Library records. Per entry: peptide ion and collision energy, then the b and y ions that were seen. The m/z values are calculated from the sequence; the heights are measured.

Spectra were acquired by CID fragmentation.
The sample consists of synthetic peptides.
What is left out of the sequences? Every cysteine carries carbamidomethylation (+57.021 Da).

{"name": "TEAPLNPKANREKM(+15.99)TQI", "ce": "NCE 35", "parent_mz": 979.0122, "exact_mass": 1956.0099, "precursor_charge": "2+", "data": [[626.314, 10, "b6"], [723.367, 13, "b7"], [725.394, 13, "b13++"], [798.912, 17, "b14++"], [828.448, 53, "y14++"], [849.436, 3, "b15++"], [863.967, 100, "y15++"], [913.465, 47, "b16++"], [921.482, 7, "y7"], [922.499, 33, "b9"], [1035.525, 3, "y8"], [1036.542, 3, "b10"], [1106.562, 7, "y9"], [1321.686, 7, "b12"], [1331.710, 33, "y11"], [1445.753, 3, "y12"], [1449.781, 10, "b13"]]}

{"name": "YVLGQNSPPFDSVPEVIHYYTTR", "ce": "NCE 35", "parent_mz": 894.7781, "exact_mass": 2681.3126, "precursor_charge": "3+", "data": [[263.139, 1, "b2"], [376.223, 1, "b3"], [526.780, 1, "y8++"], [540.278, 1, "y4"], [561.303, 3, "b5"], [639.828, 22, "y10++"], [675.346, 3, "b6"], [703.341, 3, "y5"], [732.878, 4, "y12++"], [762.378, 7, "b7"], [790.391, 2, "y13++"], [840.400, 6, "y6"], [912.452, 5, "y15++"], [953.484, 3, "y7"], [960.978, 100, "y16++"], [1004.494, 32, "y17++"], [1052.552, 6, "y8"], [1061.516, 33, "y18++"], [1125.545, 5, "y19++"], [1154.056, 30, "y20++"], [1210.598, 14, "y21++"], [1218.579, 1, "b11"], [1278.648, 14, "y10"], [1404.679, 3, "b13"], [1464.748, 1, "y12"]]}

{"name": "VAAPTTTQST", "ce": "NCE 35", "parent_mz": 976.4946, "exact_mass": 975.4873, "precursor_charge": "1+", "data": [[436.204, 1, "y4"], [440.250, 1, "b5"], [537.251, 5, "y5"], [541.298, 5, "b6"], [642.346, 7, "b7"], [735.352, 100, "y7"], [770.404, 42, "b8"], [806.389, 66, "y8"], [857.436, 30, "b9"], [877.426, 1, "y9"]]}

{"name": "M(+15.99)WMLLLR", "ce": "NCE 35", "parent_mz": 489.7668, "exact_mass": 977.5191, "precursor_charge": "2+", "data": [[175.119, 12, "y1"], [288.203, 26, "y2"], [334.122, 36, "b2"], [401.287, 38, "y3"], [465.162, 35, "b3"], [514.371, 60, "y4"], [578.247, 11, "b4"], [645.412, 100, "y5"], [691.331, 11, "b5"], [804.415, 11, "b6"], [831.491, 10, "y6"]]}

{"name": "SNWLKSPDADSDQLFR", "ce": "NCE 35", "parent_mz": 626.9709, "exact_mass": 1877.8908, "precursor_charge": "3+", "data": [[202.082, 8, "b2"], [282.169, 1, "y4++"], [322.187, 19, "y2"], [339.682, 2, "y5++"], [358.690, 1, "b6++"], [383.198, 6, "y6++"], [388.162, 15, "b3"], [435.271, 12, "y3"], [440.712, 5, "y7++"], [464.730, 3, "b8++"], [476.230, 4, "y8++"], [500.248, 3, "b9++"], [501.246, 12, "b4"], [533.744, 2, "y9++"], [557.762, 14, "b10++"], [563.330, 14, "y4"], [582.270, 8, "y10++"], [601.278, 12, "b11++"], [658.791, 10, "b12++"], [678.357, 16, "y5"], [689.833, 31, "y12++"], [716.373, 5, "b6"], [722.821, 22, "b13++"], [746.376, 60, "y13++"], [765.389, 22, "y6"], [779.363, 16, "b14++"], [839.415, 100, "y14++"], [852.897, 9, "b15++"], [880.416, 18, "y7"], [928.452, 4, "b8"], [951.453, 2, "y8"], [999.489, 4, "b9"], [1114.516, 2, "b10"], [1316.575, 1, "b12"]]}

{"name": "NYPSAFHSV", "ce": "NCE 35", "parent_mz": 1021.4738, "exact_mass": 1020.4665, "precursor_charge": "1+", "data": [[342.177, 11, "y3"], [375.166, 2, "b3"], [489.246, 8, "y4"], [560.283, 5, "y5"], [647.315, 2, "y6"], [680.304, 8, "b6"], [744.367, 100, "y7"], [817.363, 49, "b7"], [904.395, 34, "b8"], [907.431, 12, "y8"]]}

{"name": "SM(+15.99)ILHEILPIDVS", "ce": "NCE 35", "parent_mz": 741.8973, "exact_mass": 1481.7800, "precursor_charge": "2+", "data": [[320.145, 1, "y3"], [511.779, 3, "y9++"], [525.786, 2, "b9++"], [530.282, 57, "y5"], [582.328, 2, "b10++"], [639.842, 19, "b11++"], [643.366, 9, "y6"], [689.376, 93, "b12++"], [840.428, 14, "b7"], [953.512, 100, "b8"], [1163.649, 9, "b10"], [1278.676, 4, "b11"]]}